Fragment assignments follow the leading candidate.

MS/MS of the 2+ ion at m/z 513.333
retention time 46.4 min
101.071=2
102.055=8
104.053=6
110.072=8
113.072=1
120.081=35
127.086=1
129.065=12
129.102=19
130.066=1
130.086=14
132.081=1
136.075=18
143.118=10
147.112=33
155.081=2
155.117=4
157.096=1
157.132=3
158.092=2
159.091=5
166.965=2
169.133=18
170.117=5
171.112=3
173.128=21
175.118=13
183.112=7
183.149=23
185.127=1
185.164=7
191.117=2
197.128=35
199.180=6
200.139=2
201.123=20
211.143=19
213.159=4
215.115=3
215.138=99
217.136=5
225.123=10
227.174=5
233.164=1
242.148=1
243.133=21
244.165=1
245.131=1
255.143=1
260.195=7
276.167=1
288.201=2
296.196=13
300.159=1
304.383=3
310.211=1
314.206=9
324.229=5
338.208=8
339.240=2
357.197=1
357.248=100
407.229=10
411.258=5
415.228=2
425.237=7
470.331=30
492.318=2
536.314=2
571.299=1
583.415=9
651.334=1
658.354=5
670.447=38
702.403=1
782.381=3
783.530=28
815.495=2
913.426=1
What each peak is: [(102.055, "a1"), (129.102, "y1-18"), (130.086, "y1-17"), (147.112, "y1"), (173.128, "int. LS-28"), (183.112, "int. LS-18"), (183.149, "int. LP-28"), (199.180, "int. IL-28"), (201.123, "int. LS"), (211.143, "int. LP"), (215.138, "a2"), (225.123, "b2-18"), (227.174, "int. IL"), (243.133, "b2"), (260.195, "y2"), (296.196, "int. ILS-18"), (314.206, "int. ILS"), (324.229, "int. ILP"), (338.208, "b3-18"), (339.240, "y3-18"), (357.248, "y3"), (411.258, "int. SILP"), (425.237, "b4-18"), (470.331, "y4"), (583.415, "y5"), (670.447, "y6"), (783.530, "y7")]
Best match: EILSILPIK, 99%
Elemental formula: C49H88N10O13 | Calculated monoisotopic mass: 1024.6532 Da | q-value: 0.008 | Protein: Uncharacterized protein (PCOR1329_LOCUS83561, A0ABN9YCA1) | Residues: 307-315 | Neutral mass: 1024.651 Da | Order taken from the database: E1-I2

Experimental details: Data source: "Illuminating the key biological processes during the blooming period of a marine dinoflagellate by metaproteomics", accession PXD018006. Sample origin: Prorocentrum donghaiense. Conditions of this sample: material: cells (field phytoplankton); setting: coastal sea, dinoflagellate bloom area; extract: tryptic peptides, high-pH reversed-phase fraction. Protease used: trypsin. MS2 spectra: HCD, acquired on Q Exactive HF.